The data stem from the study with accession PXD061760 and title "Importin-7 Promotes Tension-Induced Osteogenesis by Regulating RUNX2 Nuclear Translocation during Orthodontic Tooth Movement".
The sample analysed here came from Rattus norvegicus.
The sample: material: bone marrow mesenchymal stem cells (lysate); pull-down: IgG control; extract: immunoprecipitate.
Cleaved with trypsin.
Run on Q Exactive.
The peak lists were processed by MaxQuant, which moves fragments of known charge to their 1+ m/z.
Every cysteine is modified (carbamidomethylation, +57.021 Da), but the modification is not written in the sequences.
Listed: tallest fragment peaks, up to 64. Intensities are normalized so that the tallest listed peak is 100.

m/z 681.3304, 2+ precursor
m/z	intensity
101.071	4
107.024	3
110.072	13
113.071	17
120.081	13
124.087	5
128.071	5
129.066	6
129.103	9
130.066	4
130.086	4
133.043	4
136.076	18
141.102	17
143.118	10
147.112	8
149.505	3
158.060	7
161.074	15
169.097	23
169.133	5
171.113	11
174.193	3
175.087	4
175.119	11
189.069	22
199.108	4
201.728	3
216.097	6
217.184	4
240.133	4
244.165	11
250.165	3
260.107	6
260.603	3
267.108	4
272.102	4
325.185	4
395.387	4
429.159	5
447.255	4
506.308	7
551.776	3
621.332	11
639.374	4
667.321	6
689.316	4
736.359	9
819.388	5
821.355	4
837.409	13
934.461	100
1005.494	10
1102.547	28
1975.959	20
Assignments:
120.08  imm F
141.10  int. AP-CO
161.07  a2
169.10  int. AP
171.11  int. PT-CO
175.12  y1
189.07  b2
199.11  int. PT
240.13  int. APA
260.11  b3
429.16  int. PTDD
506.31  y4
551.78  y10++
621.33  y5
689.32  int. PTDDLF
736.36  y6
819.39  y7-H2O
837.41  y7
934.46  y8
1005.49  y9
1102.55  y10
Possible identities: {"GMAPAPTDDLFAR": "99%"}
Monoisotopic mass: 1360.6445 Da
Mass error: +1.3 ppm
Intensity explained: 60%
Backbone bonds with an ion: 9 of 12
Residues whose order the peaks leave open: G1-M2, L10-A12